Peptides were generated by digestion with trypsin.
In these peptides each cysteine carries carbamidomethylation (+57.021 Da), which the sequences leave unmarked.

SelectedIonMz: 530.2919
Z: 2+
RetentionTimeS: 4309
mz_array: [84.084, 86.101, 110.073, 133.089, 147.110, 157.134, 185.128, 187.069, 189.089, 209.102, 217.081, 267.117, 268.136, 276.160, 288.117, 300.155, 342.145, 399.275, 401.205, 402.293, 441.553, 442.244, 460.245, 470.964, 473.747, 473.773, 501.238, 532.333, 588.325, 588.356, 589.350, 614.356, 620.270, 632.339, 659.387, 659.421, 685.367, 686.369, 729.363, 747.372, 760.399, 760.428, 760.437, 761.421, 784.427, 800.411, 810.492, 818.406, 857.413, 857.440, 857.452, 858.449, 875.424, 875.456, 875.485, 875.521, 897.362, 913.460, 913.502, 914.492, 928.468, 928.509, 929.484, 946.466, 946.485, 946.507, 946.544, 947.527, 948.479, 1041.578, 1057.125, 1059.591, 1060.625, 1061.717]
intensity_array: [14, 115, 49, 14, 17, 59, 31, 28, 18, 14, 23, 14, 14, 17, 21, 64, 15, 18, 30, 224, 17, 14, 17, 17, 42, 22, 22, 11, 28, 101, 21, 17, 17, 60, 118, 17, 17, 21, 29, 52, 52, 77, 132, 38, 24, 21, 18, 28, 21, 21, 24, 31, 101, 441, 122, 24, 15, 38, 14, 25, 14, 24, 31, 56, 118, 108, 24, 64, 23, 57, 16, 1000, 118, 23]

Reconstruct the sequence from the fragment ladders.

The precursor appears at m/z 530.2919 with charge 2+; its neutral mass is 1058.569 Da.

From a start of water plus a proton (19.018), the y ions read from the C-terminal end:
y1 147.110: +128.092 = K
y2 276.160: +129.050 = E
y ion 588.356: +312.196 = a mass that would fit R + R
y ion 659.387: +71.031 = A
y ion 760.428: +101.041 = T
y ion 875.456: +115.028 = D
y ion 946.485: +71.029 = A
Mass difference, last y ion to MH+: 113.09 = L/I

The b-ion series, read from the N-terminus, with a start of 1.007 (one proton):
b2 185.128: +184.121 = a mass that would fit A + L/I
b3 300.155: +115.027 = D
b4 401.205: +101.050 = T
b ion 685.367: +284.162 = a mass that would fit Q + R
b ion 784.427: +99.060 = V
b ion 913.460: +129.033 = E
End of the b ladder to MH+ - H2O: 128.11 = K

From b 685.367, y 588.356 and the neutral mass: 213.14 = a mass that would fit G + R

Putting the steps together: LADTA<213.14>VEK. This is not a full sequence. L is written for L/I.

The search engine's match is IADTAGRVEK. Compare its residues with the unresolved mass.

213.14 Da is GR, whose residues add up to 213.123.
Its calculated mass is 1058.572 Da, and the precursor gives 1058.569.

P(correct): 0.99
Annotation:
147.110	y(1)
276.160	y(2)
588.356	y(5)
659.387	y(6)
760.428	y(7)
875.456	y(8)
946.485	y(9)
473.747	y(9)^2+
185.128	b(2)
300.155	b(3)
401.205	b(4)
685.367	b(7)
784.427	b(8)
913.460	b(9)
857.452	y(8)-18
858.449	y(8)-17
928.468	y(9)-18
929.484	y(9)-17
157.134	a(2)
288.117	internal ADT
442.244	internal GRVE
589.350	y(5) isotope
761.421	y(7) isotope